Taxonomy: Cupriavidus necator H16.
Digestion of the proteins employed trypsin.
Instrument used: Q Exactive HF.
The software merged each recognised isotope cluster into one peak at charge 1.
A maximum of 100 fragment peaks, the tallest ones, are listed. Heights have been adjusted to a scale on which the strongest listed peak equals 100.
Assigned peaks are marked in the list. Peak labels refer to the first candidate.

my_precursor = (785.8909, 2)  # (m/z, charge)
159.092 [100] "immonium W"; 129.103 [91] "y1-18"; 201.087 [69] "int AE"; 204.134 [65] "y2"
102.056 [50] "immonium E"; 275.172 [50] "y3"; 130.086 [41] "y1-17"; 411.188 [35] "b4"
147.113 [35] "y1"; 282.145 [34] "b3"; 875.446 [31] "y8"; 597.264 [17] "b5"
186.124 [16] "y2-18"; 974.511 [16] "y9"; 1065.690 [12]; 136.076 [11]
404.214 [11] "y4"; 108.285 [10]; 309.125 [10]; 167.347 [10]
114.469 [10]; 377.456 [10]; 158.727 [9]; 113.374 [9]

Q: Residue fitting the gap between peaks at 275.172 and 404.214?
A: The gap amounts to 129.042; the matching residue is glutamate (E) at residue mass 129.043.

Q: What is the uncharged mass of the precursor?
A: 1569.767 Da, where the mass equals 2 times (m/z − 1.00728).

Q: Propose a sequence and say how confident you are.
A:
1. [Gln->pyro-Glu]-QVAEWVKEDVEAGK | firm

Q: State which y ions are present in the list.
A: y1, y2, y3, y4, y8 and y9.

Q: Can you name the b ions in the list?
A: b3, b4 and b5.

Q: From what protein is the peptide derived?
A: 3-hydroxyacyl-CoA dehydrogenase/enoyl-CoA hydratase family protein (H16_A0461, Q0KEG0), residues 396 to 409.